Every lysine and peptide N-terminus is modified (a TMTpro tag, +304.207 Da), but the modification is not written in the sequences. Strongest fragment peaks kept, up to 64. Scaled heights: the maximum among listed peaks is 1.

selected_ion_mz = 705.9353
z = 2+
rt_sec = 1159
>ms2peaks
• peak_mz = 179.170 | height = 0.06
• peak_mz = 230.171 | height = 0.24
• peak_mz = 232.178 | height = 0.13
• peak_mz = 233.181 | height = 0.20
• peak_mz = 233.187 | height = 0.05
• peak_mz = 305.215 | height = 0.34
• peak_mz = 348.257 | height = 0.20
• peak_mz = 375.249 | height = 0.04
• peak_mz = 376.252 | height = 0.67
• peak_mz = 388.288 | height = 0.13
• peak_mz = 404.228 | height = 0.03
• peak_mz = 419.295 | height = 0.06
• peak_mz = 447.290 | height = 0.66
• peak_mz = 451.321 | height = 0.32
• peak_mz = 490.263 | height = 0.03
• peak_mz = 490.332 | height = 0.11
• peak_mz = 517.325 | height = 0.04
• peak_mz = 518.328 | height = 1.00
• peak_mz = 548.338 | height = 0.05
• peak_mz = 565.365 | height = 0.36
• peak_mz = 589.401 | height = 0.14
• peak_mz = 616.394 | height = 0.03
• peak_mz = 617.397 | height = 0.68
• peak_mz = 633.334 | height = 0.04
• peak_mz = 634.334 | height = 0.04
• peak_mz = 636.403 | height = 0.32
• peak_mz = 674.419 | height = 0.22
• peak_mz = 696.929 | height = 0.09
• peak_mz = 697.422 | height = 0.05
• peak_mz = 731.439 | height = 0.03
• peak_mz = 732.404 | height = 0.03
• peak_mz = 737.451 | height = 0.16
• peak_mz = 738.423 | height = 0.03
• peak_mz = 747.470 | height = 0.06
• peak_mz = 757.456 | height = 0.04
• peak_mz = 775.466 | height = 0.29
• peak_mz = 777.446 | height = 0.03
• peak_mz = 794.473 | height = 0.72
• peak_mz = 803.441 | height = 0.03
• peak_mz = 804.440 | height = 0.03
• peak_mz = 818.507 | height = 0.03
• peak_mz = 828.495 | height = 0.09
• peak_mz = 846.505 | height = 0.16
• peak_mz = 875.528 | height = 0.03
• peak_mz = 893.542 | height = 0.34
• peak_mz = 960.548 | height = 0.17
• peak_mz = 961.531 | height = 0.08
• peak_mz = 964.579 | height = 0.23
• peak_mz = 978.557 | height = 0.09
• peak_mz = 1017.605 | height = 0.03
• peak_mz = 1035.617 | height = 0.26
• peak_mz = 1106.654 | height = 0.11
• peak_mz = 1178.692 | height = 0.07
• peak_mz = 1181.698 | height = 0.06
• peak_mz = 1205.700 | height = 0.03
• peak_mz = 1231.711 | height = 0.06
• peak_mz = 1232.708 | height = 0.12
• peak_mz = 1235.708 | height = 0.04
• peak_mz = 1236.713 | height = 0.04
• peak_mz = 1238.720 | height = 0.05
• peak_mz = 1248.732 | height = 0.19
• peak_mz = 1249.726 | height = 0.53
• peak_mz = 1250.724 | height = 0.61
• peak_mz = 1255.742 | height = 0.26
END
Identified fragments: y1 451.321 | y2 565.365 | y3 636.403 | y4 737.451 | y5 794.473 | y6 893.542 | y7 964.579 | y8 1035.617 | b1 376.252 | b2 447.290 | b3 518.328 | b4 617.397 | b5 674.419 | b6 775.466 | b7 846.505 | b8 960.548 | y2-NH3 548.338 | y5-NH3 777.446 | y6-H2O 875.528 | y8-H2O 1017.605 | b6-H2O 757.456 | b7-H2O 828.495 | a1 348.257 | a2 419.295 | a3 490.332 | a4 589.401 | a6 747.470 | a7 818.507 | precursor-H2O^2+ 696.929 | precursor-NH3^2+ 697.422 | tag ion 305.215
First choice: AAAVGTANK (confidence 0.99)
Calculated monoisotopic mass: 1409.8488 Da
Error: +5.2 ppm
Backbone bonds with an ion: 8 of 8
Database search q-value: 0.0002
Neutral mass: 1409.856 Da
Residues the ladder does not order: none

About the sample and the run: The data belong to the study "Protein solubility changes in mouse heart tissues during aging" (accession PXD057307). organism=Mus musculus. Conditions of this sample: material: heart tissue; fraction: 40. The digesting enzyme was trypsin. The instrument in this experiment was Q Exactive HF; ions were fragmented by HCD.